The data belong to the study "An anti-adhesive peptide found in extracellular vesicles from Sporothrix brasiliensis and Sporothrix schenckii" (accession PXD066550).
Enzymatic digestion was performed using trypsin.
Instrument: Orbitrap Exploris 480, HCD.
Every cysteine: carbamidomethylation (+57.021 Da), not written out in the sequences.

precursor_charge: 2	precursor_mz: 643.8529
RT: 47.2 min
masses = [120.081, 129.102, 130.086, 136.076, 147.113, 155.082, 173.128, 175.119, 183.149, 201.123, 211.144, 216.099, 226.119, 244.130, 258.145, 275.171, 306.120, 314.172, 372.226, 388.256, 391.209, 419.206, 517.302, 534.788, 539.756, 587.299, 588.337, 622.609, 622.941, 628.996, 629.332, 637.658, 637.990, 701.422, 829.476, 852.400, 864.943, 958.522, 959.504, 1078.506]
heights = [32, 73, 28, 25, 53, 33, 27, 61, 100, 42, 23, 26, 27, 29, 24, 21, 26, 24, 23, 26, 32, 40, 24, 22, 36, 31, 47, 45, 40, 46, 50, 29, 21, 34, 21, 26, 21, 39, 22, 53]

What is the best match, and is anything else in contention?
LSQEQLAELQK
Confidence: 0.99

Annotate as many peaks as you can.
- y(1)-H2O+, 129.102
- y(1)-NH3+, 130.086
- y(1)+, 147.113
- a(2)+, 173.128
- b(2)+, 201.123
- y(2)-NH3+, 258.145
- y(2)+, 275.171
- int LAE, 314.172
- y(3)+, 388.256
- y(4)+, 517.302
- y(9)-H2O++, 534.788
- y(5)+, 588.337
- y(6)+, 701.422
- y(7)+, 829.476
- y(8)+, 958.522

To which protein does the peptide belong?
Calcium-binding protein NCS-1 (ncs1, A0ABP0CCZ8, Sporothrix eucalyptigena), residues 8 to 18.

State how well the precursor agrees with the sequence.
A theoretical m/z of 643.8512 puts the error at +2.7 ppm.

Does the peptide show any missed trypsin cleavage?
None were missed.